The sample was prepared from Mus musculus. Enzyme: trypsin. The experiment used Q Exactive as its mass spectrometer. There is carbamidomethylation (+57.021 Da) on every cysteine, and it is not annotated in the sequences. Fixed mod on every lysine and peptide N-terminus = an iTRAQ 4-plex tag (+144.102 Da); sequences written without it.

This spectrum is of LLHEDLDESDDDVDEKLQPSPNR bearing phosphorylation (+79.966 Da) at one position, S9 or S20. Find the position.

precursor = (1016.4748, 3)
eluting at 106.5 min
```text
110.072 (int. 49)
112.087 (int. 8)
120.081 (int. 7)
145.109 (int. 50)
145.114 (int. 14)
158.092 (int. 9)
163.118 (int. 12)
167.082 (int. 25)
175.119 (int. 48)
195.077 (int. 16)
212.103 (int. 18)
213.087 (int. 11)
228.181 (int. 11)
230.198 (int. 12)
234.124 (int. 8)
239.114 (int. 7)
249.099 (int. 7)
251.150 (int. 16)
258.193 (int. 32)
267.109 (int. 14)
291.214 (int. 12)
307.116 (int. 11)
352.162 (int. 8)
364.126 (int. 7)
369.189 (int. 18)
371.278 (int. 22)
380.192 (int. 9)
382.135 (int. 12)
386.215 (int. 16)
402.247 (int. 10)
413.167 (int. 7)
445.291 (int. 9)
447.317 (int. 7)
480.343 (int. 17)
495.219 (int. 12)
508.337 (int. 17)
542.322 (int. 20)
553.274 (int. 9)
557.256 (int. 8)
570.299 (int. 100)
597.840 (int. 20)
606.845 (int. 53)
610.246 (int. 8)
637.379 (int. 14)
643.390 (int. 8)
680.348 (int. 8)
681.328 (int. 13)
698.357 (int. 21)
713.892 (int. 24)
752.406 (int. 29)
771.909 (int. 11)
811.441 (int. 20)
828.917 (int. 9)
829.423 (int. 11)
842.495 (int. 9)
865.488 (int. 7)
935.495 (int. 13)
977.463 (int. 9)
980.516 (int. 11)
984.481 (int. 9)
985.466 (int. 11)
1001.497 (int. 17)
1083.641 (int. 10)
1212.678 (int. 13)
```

Position of the modification: S9. Written out: LLHEDLDES[Phospho]DDDVDEKLQPSPNR. Evidence: y(5) at 570.299, y(9)++ at 606.845 and y(11)++ at 713.892. Fits S9. Does not fit S20.

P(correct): 99%
Matched peaks: y(5) = 570.299, y(9)++ = 606.845, intact tag = 145.109, imm H = 110.072, y(1) = 175.119, b(1) = 258.193, b(5) = 752.406, y(11)++ = 713.892, b(2) = 371.278, y(6) = 698.357, y(7) = 811.441, y(8)++ = 542.322, y(9)-H2O++ = 597.840, y(3)-NH3 = 369.189, internal PN = 212.103, b(3) = 508.337, a(3) = 480.343, internal LH = 251.150, y(3) = 386.215, b(4) = 637.379, internal HE = 267.109, y(9) = 1212.678, y(6)-NH3 = 681.328, internal HED = 382.135, a(1) = 230.198, internal LHED = 495.219, y(16)-H3PO4++ = 985.466, y(13)++ M+1 = 829.423, b(7) = 980.516, y(8) = 1083.641, internal EK = 402.247, y(13)++ = 828.917, y(5)-NH3 = 553.274, y(1)-NH3 = 158.092, internal LHE = 380.192, internal EKLQ = 643.390, imm R-NH3 = 112.087, y(6)-H2O = 680.348, internal HE-H2O = 249.099, internal HED-H2O = 364.126, internal HE-CO = 239.114, b(6) = 865.488